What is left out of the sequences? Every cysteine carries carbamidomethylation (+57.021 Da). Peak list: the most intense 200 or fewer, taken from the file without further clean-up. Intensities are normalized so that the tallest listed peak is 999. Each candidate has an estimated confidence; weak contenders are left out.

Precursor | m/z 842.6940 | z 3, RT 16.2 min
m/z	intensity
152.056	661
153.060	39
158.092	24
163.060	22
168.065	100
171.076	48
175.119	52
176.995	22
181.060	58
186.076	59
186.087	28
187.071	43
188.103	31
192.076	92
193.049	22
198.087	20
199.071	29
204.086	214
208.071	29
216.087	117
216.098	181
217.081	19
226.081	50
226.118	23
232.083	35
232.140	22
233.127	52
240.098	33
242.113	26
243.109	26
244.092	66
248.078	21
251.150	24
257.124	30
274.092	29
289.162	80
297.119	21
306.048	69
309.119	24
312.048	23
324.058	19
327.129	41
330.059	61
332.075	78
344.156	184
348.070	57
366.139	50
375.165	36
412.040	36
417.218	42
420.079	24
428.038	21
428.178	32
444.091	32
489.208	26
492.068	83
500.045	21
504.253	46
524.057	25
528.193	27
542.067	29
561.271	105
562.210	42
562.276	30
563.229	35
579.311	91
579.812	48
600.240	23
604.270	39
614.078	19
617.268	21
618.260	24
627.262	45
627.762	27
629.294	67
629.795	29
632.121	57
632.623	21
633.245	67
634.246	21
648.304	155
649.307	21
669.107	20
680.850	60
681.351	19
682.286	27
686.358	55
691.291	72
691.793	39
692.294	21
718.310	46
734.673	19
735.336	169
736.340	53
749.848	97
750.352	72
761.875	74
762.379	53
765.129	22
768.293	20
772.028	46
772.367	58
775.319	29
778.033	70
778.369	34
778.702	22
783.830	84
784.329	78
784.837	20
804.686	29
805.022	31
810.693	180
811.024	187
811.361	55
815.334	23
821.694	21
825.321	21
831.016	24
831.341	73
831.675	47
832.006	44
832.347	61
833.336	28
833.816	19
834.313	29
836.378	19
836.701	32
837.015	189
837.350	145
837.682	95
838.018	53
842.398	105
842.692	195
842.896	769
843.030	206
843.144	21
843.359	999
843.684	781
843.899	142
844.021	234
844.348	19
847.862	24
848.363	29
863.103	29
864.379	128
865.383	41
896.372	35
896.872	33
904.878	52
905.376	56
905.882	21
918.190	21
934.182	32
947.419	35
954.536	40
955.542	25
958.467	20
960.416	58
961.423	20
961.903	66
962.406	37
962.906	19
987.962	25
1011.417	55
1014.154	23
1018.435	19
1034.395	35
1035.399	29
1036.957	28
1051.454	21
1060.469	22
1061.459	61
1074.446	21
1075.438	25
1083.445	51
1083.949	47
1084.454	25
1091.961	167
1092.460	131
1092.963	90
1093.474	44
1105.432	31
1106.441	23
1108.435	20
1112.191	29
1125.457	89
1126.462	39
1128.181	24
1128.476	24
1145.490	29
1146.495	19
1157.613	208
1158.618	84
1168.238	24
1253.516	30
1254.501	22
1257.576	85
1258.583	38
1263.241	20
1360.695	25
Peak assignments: 158.092 is y1-NH3; 175.119 is y1; 188.103 is a2; 198.087 is b2-H2O; 199.071 is b2-NH3; 216.098 is b2; 232.140 is y2; 243.109 is int. QGG; 289.162 is y3; 327.129 is b3-NH3; 344.156 is b3; 375.165 is int. PYN; 417.218 is y4; 489.208 is int. PYNN; 504.253 is y5; 561.271 is y6; 562.276 is y6+i; 563.229 is y11^2; 604.270 is b5; 617.268 is int. PYNNQ; 618.260 is y12-H2O^2; 627.262 is y12^2; 627.762 is y12^2+i; 648.304 is y7; 649.307 is y7+i; 682.286 is y13-H2O^2; 691.291 is y13^2; 691.793 is y13^2+i; 692.294 is y13^2+2i; 718.310 is b6; 735.336 is y8; 736.340 is y8+i; 775.319 is y15-NH3^2; 783.830 is y15^2; 784.329 is y15^2+i; 784.837 is y15^2+2i; 815.334 is b7-NH3; 837.015 is precursor-NH3^3; 837.350 is precursor-NH3^3+i; 837.682 is precursor-NH3^3+2i; 838.018 is precursor-NH3^3+3i; 842.692 is precursor^3; 843.030 is precursor^3+i; 847.862 is y16^2; 848.363 is y16^2+i; 864.379 is y9; 865.383 is y9+i; 896.372 is y17-NH3^2; 896.872 is y17-NH3^2+i; 904.878 is y17^2; 905.376 is y17^2+i; 905.882 is y17^2+2i; 947.419 is y10-CH4SO; 960.416 is b8; 961.423 is b8+i; 961.903 is y18^2; 962.406 is y18^2+i; 962.906 is y18^2+2i; 1011.417 is y10; 1061.459 is y11-CH4SO; 1083.445 is y20-NH3^2; 1083.949 is y20-NH3^2+i; 1084.454 is y20-NH3^2+2i; 1091.961 is y20^2; 1092.460 is y20^2+i; 1092.963 is y20^2+2i; 1093.474 is y20^2+3i; 1108.435 is y11-NH3; 1125.457 is y11; 1126.462 is y11+i; 1128.476 is b10-NH3; 1145.490 is b10; 1146.495 is b10+i; 1253.516 is y12
Proposed peptide: SQQPYNNQGQQQNM[Oxidation]ESSGSQGGR - confident
PTMs: oxidation on M14
Precursor mass error: +0.6 ppm
Measured neutral mass: 2525.060 Da

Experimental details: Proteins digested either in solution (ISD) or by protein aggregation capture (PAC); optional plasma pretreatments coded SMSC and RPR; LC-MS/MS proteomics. The digest was prepared with trypsin. Spectra were acquired by HCD fragmentation.